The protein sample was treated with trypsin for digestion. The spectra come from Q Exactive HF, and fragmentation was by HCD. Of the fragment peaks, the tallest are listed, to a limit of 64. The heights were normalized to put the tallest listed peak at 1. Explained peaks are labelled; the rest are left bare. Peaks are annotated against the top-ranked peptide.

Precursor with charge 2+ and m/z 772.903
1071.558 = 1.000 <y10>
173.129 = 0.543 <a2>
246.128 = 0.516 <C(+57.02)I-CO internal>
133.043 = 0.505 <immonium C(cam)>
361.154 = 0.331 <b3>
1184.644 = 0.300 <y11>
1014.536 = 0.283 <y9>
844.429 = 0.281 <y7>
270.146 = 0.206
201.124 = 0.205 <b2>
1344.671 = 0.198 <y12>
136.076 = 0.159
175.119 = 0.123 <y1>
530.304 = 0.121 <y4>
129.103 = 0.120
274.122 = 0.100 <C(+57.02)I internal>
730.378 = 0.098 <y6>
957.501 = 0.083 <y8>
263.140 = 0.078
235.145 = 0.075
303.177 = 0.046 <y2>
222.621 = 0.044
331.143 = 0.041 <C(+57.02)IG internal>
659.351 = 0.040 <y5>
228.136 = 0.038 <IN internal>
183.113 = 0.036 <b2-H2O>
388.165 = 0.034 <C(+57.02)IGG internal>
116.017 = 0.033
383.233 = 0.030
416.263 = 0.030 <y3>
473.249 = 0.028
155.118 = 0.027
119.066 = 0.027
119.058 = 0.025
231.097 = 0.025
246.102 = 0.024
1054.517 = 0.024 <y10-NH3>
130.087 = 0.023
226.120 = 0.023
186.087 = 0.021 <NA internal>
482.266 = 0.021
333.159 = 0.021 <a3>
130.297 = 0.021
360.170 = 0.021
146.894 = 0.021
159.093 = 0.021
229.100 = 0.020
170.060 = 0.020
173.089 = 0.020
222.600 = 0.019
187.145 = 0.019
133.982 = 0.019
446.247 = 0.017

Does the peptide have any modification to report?
Yes. Modification(s): carbamidomethylation on C3.

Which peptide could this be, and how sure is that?
TVC(+57.02)IGGINAENLQR
Conf.: 0.99

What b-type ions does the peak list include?
b2 and b3.